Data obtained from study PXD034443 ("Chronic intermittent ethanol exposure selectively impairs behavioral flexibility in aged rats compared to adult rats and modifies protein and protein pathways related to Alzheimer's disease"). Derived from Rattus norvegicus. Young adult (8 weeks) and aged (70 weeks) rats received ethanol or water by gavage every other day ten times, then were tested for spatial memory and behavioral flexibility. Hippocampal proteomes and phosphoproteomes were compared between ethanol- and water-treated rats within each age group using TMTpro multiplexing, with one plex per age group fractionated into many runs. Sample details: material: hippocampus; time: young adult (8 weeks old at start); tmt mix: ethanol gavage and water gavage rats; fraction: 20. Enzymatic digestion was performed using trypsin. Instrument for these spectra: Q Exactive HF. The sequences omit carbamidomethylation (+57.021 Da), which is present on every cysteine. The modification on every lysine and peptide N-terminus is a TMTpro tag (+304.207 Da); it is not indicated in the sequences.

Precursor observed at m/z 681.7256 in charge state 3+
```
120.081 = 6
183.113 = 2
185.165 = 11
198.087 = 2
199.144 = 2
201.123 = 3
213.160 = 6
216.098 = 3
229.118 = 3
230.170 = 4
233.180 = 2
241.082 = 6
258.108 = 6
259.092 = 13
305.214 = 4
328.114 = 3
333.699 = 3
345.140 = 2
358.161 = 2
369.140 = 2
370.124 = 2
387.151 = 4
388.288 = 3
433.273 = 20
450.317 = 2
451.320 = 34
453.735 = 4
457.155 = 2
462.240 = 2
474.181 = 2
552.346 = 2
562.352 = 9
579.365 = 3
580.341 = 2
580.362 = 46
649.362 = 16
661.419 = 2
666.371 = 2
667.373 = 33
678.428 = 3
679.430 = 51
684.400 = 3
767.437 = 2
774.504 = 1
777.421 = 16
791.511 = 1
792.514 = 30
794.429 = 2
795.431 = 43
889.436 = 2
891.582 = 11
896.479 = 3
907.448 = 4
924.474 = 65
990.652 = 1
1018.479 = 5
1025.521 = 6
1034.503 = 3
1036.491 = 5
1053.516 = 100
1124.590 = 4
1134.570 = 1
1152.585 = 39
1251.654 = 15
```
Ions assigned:
451.320  y(1)
580.362  y(2)
679.430  y(3)
792.514  y(4)
891.582  y(5)
990.652  y(6)
433.273  b(1)
580.341  b(2)
667.373  b(3)
795.431  b(4)
924.474  b(5)
1053.516  b(6)
1152.585  b(7)
1251.654  b(8)
562.352  y(2)-H2O
661.419  y(3)-H2O
774.504  y(4)-H2O
649.362  b(3)-H2O
777.421  b(4)-H2O
907.448  b(5)-NH3
1036.491  b(6)-NH3
1134.570  b(7)-H2O
552.346  a(2)
767.437  a(4)
896.479  a(5)
1025.521  a(6)
1124.590  a(7)
185.165  internal VI-CO
198.087  internal SQ-H2O
199.144  internal VV
201.123  internal EV-CO
213.160  internal VI
216.098  internal SQ
229.118  internal EV
241.082  internal EE-H2O
258.108  internal QE
259.092  internal EE
345.140  internal SQE
358.161  internal EEV
369.140  internal QEE-H2O
387.151  internal QEE
474.181  internal SQEE
120.081  F immonium
305.214  cleaved tag
What it could be:
1. QFSQEEVVIVEK, 99%
PTMs: only the fixed ones
Elemental formula: C80[13C]14H153N17[15N]4O28
Monoisotopic mass: 2042.1545 Da
Backbone bonds with an ion: 11 of 11
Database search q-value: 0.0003
Taxon: Rattus norvegicus